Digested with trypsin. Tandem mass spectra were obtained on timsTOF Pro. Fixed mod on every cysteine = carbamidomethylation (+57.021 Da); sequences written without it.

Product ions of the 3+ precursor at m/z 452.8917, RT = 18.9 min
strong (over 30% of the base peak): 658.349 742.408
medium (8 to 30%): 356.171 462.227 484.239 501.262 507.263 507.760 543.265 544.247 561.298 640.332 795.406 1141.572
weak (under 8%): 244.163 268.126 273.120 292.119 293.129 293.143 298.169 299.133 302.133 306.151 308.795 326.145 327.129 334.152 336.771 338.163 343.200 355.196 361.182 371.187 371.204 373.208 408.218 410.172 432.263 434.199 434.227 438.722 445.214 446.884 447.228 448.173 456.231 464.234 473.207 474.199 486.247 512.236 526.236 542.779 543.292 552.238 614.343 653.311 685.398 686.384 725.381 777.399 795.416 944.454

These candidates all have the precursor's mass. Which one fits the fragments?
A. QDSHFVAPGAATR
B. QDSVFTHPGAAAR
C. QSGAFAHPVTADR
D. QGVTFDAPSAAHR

C fits best. b and y ions matched in the spectrum: 1 for A, 0 for B, 9 for C and 2 for D.

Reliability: secure, 99%
Assigned peaks:
ion	m/z
b3	273.120
b4-H2O	326.145
b4-NH3	327.129
int. FAH	356.171
y3	361.182
prec-H2O^3+	446.884
y4	462.227
b5-H2O	473.207
b5-NH3	474.199
int. PVTAD	484.239
y9^2+	507.263
y9^2+ M+1	507.760
y10^2+	542.779
y5-H2O	543.292
b6-H2O	544.247
y5	561.298
y6-H2O	640.332
y6	658.349
y7-H2O	777.399
y7	795.406
y11	1141.572